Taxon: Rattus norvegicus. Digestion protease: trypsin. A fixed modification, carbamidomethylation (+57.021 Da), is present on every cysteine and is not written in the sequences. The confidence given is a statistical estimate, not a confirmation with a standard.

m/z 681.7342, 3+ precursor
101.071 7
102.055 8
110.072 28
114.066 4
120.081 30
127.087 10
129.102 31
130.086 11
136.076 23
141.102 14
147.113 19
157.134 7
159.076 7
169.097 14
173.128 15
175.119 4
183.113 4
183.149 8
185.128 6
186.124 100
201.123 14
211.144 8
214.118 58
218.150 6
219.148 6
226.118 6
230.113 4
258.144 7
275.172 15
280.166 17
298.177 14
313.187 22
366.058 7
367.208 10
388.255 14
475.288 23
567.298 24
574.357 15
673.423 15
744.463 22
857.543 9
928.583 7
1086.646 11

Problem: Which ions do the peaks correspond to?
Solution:
y1 +K: 147.113
y2 +A: 218.150
y3 +G: 275.172
y4 +L: 388.255
y5 +S: 475.288
y6 +V: 574.357
y7 +V: 673.423
y8 +A: 744.463
y9 +L: 857.543
y10 +A: 928.583
y12 +SA: 1086.646
b2 +NV: 214.118
b3 +V: 313.187
y1-H2O: 129.102
y1-NH3: 130.086
y2-NH3: 201.123
y3-NH3: 258.144
a2: 186.124
internal AL-CO: 157.134
internal SA: 159.076
internal PL-CO: 183.149
internal AL: 185.128
internal PL: 211.144
internal SAA: 230.113
internal SPL-H2O: 280.166
internal SPL: 298.177
imm(F): 120.081

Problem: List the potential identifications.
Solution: NVVFSPLSISAALAVVSLGAK - 99%

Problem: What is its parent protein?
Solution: Serine protease inhibitor A3N (Serpina3n, P09006), residues 70 to 90; it is shared, with other genes numbering 2.

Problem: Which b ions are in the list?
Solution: b2 and b3.